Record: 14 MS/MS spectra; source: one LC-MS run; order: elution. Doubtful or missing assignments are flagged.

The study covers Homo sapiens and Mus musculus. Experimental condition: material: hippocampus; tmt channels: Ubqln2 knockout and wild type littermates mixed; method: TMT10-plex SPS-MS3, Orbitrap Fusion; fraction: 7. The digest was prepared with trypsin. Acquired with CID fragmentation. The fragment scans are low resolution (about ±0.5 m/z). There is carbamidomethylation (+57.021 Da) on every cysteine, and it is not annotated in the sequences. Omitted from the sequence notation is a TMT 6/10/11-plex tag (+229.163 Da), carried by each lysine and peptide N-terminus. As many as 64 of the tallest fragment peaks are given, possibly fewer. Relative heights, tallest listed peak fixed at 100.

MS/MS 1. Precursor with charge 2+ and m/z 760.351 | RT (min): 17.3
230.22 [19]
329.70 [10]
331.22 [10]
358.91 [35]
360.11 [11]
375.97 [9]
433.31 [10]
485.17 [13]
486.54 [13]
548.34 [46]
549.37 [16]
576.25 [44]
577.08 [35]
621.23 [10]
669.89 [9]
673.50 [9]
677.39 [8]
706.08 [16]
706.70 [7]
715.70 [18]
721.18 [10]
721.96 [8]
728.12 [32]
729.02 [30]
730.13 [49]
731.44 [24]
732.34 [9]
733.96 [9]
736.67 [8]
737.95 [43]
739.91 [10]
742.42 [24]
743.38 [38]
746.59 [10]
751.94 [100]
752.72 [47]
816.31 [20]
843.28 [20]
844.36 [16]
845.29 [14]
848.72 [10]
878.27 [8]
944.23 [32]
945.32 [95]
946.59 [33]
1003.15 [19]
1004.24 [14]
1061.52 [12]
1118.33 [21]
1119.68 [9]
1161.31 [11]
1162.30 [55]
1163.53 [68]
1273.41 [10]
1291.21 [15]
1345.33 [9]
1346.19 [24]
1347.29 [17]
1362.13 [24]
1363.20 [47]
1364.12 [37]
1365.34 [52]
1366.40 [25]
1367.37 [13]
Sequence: EGCPGLCNGNGR
Posterior probability: 99%
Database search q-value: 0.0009
Order not fixed by the main ion series: G2-C3, P4-G5, N8-G11
Peak identities: a1 331.22 | b1 358.91 | a3 548.34 | b3 576.25 | y6 677.39 | b5 730.13 | b6 843.28 | y9 944.23 | b7 1003.15 | b7 M+1 1004.24 | y11 1161.31 | b11 1345.33

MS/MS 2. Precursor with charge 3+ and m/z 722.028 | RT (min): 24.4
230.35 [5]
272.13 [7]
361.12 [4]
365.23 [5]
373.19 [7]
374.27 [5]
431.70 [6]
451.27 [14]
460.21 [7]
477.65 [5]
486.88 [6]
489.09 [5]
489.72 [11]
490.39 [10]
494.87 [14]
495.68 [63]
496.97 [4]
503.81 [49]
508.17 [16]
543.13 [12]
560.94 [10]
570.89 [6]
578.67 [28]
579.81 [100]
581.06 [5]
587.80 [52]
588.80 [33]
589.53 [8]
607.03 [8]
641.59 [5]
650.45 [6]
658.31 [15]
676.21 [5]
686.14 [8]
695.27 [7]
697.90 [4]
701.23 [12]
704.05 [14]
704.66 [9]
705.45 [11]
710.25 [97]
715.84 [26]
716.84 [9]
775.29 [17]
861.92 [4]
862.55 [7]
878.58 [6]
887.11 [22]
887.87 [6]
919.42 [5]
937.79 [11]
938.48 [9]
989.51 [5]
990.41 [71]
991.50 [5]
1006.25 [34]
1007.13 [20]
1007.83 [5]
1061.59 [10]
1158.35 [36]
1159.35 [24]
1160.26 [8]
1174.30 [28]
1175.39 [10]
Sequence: QGSSSVSGSPAPSTSGTSTPR
Posterior probability: 99%
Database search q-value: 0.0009
Order not fixed by the main ion series: Q1-S5, S7-G8, P12-T14, S15-G16, T17-S18, P20-R21
Peak identities: y2 272.13 | y3 373.19 | y10^2+ 495.68 | b9^2+ 503.81 | y5-18 or b10-18^2+ 543.13 | y5 560.94 | b11-18^2+ 578.67 | y12^2+ 579.81 | b11^2+ 587.80 | b5-18 658.31 | b5 676.21 | y15^2+ 695.27 | y7 705.45 | p-18^3+ 715.84 | b6 775.29 | b8 919.42 | b19-18^2+ 937.79 | y10 990.41 | y10 M+1 991.50 | b9 1006.25 | b9 M+1 1007.13 | y11 1061.59 | y12 1158.35 | y12 M+1 1159.35 | b11 1174.30 | b11 M+1 1175.39

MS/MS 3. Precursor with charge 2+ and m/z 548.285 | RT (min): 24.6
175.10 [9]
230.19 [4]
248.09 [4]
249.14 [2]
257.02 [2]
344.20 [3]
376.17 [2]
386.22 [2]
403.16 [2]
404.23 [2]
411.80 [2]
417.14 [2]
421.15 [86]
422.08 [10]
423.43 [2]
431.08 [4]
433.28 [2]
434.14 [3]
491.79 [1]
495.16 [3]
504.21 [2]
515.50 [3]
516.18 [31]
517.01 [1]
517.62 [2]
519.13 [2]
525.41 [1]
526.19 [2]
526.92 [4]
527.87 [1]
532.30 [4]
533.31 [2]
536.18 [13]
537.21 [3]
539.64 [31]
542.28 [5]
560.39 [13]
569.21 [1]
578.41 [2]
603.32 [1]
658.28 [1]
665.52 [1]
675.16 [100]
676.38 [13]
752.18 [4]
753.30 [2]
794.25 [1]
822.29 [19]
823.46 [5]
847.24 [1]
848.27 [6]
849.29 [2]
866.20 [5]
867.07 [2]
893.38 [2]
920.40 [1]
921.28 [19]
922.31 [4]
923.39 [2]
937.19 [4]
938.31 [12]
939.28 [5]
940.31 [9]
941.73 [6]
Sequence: NSEDFVR
Posterior probability: 99%
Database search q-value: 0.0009
From protein: TBC domain-containing protein kinase-like protein (Tbck, Q8BM85)
Order not fixed by the main ion series: none
Peak identities: y1 175.10 | b1 344.20 | y3-17 404.23 | y3 421.15 | y3 M+1 422.08 | b2 431.08 | a3 532.30 | y4 536.18 | y4 M+1 537.21 | b3-18 542.28 | b3 560.39 | b4 675.16 | y6 752.18 | y6 M+1 753.30 | b5 822.29 | b5 M+1 823.46 | b6 921.28 | b6 M+1 922.31

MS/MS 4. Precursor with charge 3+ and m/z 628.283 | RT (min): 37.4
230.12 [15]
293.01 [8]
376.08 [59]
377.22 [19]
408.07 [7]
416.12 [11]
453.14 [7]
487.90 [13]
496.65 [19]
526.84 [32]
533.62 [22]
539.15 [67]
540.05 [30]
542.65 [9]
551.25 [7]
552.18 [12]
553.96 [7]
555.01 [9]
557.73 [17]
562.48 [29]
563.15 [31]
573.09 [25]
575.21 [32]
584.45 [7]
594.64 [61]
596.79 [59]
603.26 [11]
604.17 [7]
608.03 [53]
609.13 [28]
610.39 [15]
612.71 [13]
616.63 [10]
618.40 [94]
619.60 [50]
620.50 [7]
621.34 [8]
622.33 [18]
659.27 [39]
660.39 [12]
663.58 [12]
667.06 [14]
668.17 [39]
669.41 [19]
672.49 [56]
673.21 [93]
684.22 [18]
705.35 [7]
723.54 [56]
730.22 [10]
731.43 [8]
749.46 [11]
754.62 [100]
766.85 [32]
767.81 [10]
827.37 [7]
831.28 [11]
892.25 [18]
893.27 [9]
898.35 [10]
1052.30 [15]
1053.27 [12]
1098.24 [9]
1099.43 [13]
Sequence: SCDDGQCYEYK
Posterior probability: 90%
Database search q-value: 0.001
From protein: Thrombospondin type-1 domain-containing protein 7A (Thsd7a, Q69ZU6)
Order not fixed by the main ion series: S1-Q6
Peak identities: y1 376.08 | y1 M+1 377.22 | y4^2+ 416.12 | y5^2+ 496.65 | b7^2+ 526.84 | y2 539.15 | y2 M+1 540.05 | y6-18^2+ 551.25 | b8^2+ 608.03 | p-18^3+ 622.33 | b9-18^2+ 663.58 | y3 668.17 | b9^2+ 673.21 | b10^2+ 754.62 | y4 831.28 | b6 892.25 | b6 M+1 893.27 | b7 1052.30 | b7 M+1 1053.27

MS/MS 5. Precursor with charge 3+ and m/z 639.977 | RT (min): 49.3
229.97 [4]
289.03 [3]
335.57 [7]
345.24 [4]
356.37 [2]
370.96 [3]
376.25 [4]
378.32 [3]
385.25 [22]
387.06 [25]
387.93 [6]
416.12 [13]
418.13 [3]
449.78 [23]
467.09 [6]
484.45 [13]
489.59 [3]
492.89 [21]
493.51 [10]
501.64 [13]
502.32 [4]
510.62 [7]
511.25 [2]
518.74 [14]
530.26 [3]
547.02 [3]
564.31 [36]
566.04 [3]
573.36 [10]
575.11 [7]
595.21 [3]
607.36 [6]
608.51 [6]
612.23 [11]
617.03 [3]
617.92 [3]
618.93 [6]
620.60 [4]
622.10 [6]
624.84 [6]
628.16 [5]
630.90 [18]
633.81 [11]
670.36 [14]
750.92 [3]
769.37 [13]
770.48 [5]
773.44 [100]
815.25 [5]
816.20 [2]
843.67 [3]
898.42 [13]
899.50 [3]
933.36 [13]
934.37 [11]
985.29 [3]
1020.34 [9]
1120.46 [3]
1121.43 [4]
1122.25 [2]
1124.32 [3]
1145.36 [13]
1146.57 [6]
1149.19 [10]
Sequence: IQQAVESCPEEEGGR
Posterior probability: 99%
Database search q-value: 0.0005
From protein: Rho guanine nucleotide exchange factor 28 (Arhgef28, P97433)
Order not fixed by the main ion series: I1-A4, P9-E11, G13-R15
Peak identities: y3 289.03 | b5^2+ 385.25 | y7^2+ 387.06 | y4 418.13 | b6^2+ 449.78 | y8^2+ 467.09 | b7-18^2+ 484.45 | b7^2+ 493.51 | y9-18^2+ 501.64 | y9^2+ 510.62 | b8-18^2+ 564.31 | b8^2+ 573.36 | y10^2+ 575.11 | y11^2+ 624.84 | p-18^3+ 633.81 | b4 670.36 | b11^2+ 750.92 | b5 769.37 | b5 M+1 770.48 | y7 773.44 | b6 898.42 | b6 M+1 899.50 | y8 933.36 | y9 1020.34 | b8 1145.36

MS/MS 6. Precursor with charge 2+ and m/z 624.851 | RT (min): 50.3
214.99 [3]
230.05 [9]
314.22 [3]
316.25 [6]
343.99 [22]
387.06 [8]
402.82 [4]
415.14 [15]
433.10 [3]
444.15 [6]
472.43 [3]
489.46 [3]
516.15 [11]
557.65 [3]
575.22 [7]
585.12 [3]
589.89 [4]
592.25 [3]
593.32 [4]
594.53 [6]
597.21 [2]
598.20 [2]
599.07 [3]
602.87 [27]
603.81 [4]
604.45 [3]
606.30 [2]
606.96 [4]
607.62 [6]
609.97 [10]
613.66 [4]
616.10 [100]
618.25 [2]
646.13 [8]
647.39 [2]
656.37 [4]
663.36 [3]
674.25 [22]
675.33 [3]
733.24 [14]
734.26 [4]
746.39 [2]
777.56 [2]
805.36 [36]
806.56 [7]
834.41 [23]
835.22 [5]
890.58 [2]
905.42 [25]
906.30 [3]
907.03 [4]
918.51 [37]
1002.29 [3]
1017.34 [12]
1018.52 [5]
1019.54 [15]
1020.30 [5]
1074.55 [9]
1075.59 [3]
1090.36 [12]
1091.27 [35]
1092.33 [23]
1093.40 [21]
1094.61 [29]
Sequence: NATSAMLVGR
Posterior probability: 99%
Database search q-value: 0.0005
From protein: GATOR2 complex protein WDR59 (Wdr59, Q8C0M0)
Order not fixed by the main ion series: S4-A5
Peak identities: y2-17 214.99 | a1 316.25 | b1 343.99 | a2 387.06 | b2 415.14 | y4 444.15 | b3 516.15 | b4-18 585.12 | p-18^2+ 616.10 | b5-18 656.37 | b5 674.25 | b5 M+1 675.33 | y7 733.24 | y7 M+1 734.26 | b6 805.36 | b6 M+1 806.56 | y8 834.41 | y8 M+1 835.22 | y9 905.42 | y9 M+1 906.30 | b7 918.51 | b8 1017.34 | b8 M+1 1018.52 | b9 1074.55 | b9 M+1 1075.59

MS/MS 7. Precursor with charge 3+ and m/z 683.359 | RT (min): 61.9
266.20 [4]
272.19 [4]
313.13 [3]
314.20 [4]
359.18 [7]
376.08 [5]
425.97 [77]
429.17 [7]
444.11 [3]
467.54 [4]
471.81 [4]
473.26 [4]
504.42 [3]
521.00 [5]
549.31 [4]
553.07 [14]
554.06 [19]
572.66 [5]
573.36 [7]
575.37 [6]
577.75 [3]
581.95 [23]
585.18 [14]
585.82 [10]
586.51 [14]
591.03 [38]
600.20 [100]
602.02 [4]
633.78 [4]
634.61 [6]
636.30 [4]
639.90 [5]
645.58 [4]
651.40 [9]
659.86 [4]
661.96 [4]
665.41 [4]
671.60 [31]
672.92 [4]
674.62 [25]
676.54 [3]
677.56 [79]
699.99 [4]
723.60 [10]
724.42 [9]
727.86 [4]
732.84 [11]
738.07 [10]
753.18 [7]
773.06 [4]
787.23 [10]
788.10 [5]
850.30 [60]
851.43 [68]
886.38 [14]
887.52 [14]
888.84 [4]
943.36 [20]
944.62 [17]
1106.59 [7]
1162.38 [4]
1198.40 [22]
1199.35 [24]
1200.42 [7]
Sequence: GEGVSQVGPGTPPAPESPR
Posterior probability: 99%
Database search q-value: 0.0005
From protein: 182 kDa tankyrase-1-binding protein (Tnks1bp1, P58871)
Order not fixed by the main ion series: G1-G3, V4-Q6, P9-G10, P13-A14, P15-E16, P18-R19
Peak identities: y2 272.19 | y3 359.18 | y8^2+ 425.97 | b3 473.26 | b10^2+ 549.31 | y11^2+ 553.07 | y12^2+ 581.95 | y5 585.18 | b11-18^2+ 591.03 | b11^2+ 600.20 | p-18^3+ 677.56 | b14^2+ 732.84 | y7 753.18 | b6 787.23 | b6 M+1 788.10 | y8 850.30 | b7 886.38 | b17^2+ 888.84 | b8 943.36 | y12 1162.38 | b11 1198.40

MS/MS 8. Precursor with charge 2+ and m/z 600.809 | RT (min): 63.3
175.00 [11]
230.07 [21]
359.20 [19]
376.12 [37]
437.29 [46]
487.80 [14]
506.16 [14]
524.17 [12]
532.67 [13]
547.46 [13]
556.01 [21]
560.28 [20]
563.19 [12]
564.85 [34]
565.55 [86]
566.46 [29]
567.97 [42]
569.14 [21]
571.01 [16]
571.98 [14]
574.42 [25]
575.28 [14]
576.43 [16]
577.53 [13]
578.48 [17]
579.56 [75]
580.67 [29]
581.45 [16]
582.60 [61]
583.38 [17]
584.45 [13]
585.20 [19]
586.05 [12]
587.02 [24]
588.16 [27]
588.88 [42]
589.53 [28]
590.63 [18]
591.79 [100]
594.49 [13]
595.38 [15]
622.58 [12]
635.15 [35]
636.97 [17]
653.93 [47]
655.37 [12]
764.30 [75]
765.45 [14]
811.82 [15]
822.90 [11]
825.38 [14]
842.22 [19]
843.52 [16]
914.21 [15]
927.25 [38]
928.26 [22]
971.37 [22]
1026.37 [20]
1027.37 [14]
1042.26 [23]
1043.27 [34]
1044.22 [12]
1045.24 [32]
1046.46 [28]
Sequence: EFEEYVR
Posterior probability: 95%
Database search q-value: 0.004
Order not fixed by the main ion series: none
Peak identities: y1 175.00 | b1 359.20 | y3 437.29 | b2 506.16 | p-18^2+ 591.79 | b3 635.15 | b4 764.30 | b4 M+1 765.45 | y6 842.22 | b5 927.25 | b5 M+1 928.26 | b6 1026.37 | b6 M+1 1027.37

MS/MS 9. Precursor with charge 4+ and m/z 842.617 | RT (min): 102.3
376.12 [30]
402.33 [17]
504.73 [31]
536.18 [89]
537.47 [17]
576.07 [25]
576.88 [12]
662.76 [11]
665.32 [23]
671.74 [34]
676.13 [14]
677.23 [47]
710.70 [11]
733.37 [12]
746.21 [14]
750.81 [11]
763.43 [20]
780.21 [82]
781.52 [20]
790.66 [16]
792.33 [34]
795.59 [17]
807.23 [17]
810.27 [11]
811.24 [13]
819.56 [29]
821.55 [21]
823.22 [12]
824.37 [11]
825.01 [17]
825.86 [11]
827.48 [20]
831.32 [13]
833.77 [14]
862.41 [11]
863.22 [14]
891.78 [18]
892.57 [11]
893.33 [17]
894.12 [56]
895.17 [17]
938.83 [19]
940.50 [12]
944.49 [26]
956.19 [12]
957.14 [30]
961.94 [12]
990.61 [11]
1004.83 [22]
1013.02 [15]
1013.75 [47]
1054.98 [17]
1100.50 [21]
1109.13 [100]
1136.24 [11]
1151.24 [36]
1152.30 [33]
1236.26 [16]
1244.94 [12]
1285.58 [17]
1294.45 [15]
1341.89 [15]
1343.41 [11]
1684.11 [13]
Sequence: DGFQCGPCPDGYTGNGITCSDVDECK
Posterior probability: 90%
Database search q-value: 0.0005
From protein: Thrombospondin-4 (Thbs4, Q9Z1T2)
Order not fixed by the main ion series: D1-Q4, C5-G6, P7-C8, P9-Y12, T13-G16, T18-D21
Peak identities: y1 376.12 | y2 536.18 | y3 665.32 | y9^2+ 671.74 | b4 677.23 | y4 780.21 | b12^2+ 792.33 | y14^2+ 893.33 | b6 894.12 | b6 M+1 895.17 | b16^2+ 957.14 | b17^2+ 1013.75 | b18-18^2+ 1054.98 | y18^2+ 1109.13 | b8 1151.24 | b8 M+1 1152.30 | b21^2+ 1244.94 | b22-18^2+ 1285.58 | b22^2+ 1294.45

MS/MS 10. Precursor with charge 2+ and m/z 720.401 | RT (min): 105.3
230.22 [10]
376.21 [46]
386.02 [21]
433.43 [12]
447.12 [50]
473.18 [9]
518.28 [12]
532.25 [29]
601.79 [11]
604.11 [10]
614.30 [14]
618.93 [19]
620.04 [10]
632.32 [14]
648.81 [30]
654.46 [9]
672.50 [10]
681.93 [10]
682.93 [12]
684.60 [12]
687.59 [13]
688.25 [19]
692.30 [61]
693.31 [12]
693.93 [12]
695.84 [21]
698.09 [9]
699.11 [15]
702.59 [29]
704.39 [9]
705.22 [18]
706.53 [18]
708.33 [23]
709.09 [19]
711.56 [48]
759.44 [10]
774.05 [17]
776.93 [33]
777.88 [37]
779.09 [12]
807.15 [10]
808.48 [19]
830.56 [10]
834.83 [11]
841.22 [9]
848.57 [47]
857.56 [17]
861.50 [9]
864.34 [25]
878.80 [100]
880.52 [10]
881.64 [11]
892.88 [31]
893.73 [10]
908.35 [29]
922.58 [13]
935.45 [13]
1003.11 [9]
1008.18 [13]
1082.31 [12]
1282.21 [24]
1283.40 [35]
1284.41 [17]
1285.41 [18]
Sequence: SSSSQTGAQK picked at isotope +1
Posterior probability: 80%
Peak identities: y1 or a2 376.21 | b3-18 473.18 | y8^2+ 518.28 | y4-18 614.30 | y4 632.32 | b5-18 688.25 | b5 706.53 | y6 861.50 | b7 864.34 | b8 935.45

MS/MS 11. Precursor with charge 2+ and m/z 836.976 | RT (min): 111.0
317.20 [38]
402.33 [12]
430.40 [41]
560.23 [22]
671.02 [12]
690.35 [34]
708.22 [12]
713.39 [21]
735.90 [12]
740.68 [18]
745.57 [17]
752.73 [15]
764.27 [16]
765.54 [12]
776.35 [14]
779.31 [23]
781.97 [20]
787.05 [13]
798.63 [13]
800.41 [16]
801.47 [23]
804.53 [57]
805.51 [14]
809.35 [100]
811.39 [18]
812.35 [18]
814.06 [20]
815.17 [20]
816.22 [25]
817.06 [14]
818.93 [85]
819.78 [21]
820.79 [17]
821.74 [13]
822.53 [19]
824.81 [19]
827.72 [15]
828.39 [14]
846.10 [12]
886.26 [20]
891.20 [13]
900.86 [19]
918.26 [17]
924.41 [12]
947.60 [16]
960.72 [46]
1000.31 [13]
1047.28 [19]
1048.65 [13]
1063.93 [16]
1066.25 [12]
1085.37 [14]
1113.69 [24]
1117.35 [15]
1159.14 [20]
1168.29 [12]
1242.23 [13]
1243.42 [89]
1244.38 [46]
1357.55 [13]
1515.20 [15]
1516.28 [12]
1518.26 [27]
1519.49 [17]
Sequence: SLPVSGTLEQVASR
Posterior probability: 90%
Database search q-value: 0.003
Order not fixed by the main ion series: P3-V4, G6-E9, Q10-R14
Peak identities: b1 317.20 | a2 402.33 | b2 430.40 | y5 560.23 | b5 713.39 | y9 960.72 | y10 1047.28 | b9 1113.69 | y12 1243.42 | y12 M+1 1244.38

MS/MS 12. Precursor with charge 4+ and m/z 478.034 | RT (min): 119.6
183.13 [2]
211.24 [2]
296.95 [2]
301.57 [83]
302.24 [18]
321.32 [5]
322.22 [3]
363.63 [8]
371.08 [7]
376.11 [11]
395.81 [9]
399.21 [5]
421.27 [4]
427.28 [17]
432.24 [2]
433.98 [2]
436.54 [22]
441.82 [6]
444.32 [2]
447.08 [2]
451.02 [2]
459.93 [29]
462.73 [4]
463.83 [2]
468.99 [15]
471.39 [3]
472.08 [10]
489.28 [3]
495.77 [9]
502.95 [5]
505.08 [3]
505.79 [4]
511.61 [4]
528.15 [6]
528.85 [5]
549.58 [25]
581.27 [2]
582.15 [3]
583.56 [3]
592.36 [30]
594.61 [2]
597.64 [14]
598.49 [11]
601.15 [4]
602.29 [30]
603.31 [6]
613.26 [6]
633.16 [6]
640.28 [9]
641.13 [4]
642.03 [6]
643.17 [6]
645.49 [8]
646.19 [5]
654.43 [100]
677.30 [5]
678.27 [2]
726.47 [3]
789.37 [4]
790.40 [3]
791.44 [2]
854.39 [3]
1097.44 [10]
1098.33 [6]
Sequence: ALQALQNEPIPEK
Posterior probability: 99%
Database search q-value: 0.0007
From protein: Double-stranded RNA-binding protein Staufen homolog 2 (Stau2, Q8CJ67)
Order not fixed by the main ion series: A1-A4
Peak identities: y3^2+ 301.57 | y1 376.11 | y6^2+ 471.39 | y2 505.08 | b8^2+ 549.58 | y8^2+ 592.36 | b9^2+ 597.64 | y3 602.29 | y3 M+1 603.31 | b4 613.26 | y9-17^2+ or y9-18^2+ 640.28 | b10^2+ 654.43 | b5 726.47 | b6 854.39 | b8 1097.44 | b8 M+1 1098.33

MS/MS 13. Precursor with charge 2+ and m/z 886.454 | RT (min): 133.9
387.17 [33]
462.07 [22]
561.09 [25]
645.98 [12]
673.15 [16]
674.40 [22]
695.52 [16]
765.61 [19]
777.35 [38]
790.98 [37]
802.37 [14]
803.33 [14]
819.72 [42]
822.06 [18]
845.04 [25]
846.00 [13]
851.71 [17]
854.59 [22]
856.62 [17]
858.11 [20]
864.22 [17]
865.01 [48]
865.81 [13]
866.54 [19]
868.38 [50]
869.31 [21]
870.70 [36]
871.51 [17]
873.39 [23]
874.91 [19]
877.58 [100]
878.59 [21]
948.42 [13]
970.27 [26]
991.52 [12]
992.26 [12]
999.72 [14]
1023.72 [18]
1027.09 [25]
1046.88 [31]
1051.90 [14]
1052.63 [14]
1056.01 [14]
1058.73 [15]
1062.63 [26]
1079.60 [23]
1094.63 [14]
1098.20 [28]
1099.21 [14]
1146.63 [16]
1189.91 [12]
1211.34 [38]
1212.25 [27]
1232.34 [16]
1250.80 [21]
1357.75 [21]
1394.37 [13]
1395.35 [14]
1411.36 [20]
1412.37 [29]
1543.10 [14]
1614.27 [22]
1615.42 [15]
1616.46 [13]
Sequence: MTVLQNYFEQNR
Posterior probability: 99%
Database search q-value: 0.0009
From protein: V-type proton ATPase subunit G 1 (Atp6v1g1, Q9CR51)
Order not fixed by the main ion series: N6-Y7, F8-R12
Peak identities: b2 462.07 | b3 561.09 | b4 674.40 | b5 802.37 | p-18^2+ 877.58 | y7 970.27 | b7 1079.60 | y8 1098.20 | y8 M+1 1099.21 | y9 1211.34 | y9 M+1 1212.25 | y11 1411.36

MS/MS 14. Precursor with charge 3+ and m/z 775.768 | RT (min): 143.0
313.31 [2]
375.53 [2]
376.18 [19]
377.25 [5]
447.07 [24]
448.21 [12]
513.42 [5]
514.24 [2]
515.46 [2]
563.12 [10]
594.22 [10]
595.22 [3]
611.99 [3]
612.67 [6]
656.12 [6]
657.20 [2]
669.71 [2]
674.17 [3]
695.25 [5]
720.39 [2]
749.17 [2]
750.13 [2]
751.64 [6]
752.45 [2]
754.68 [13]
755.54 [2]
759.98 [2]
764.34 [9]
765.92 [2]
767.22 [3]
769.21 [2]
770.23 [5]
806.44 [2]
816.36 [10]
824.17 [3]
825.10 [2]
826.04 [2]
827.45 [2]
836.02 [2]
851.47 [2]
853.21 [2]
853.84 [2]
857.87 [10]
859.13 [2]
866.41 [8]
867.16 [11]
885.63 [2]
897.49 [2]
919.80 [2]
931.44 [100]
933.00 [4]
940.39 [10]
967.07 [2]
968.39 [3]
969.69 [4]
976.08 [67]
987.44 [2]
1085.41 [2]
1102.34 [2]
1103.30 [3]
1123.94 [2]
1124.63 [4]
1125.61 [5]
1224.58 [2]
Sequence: QQAVLQAGVVDYETFAK
Posterior probability: 99%
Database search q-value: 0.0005
From protein: Nesprin-1 (Syne1, Q6ZWR6)
Order not fixed by the main ion series: Q1-V4, Q6-A7, D11-Y12
Peak identities: y1 376.18 | y1 M+1 377.25 | y2 447.07 | b8^2+ 513.42 | b9^2+ 563.12 | y3 594.22 | y3 M+1 595.22 | b4 656.12 | b4 M+1 657.20 | y4 695.25 | b5 769.21 | b13^2+ 816.36 | y5 824.17 | y5 M+1 825.10 | b14-18^2+ or b14-17^2+ 857.87 | b14^2+ 866.41 | b15-18^2+ or b15-17^2+ 931.44 | a7 or b15^2+ 940.39 | b7 968.39 | y7-17 1085.41 | y7 1102.34 | b9 1124.63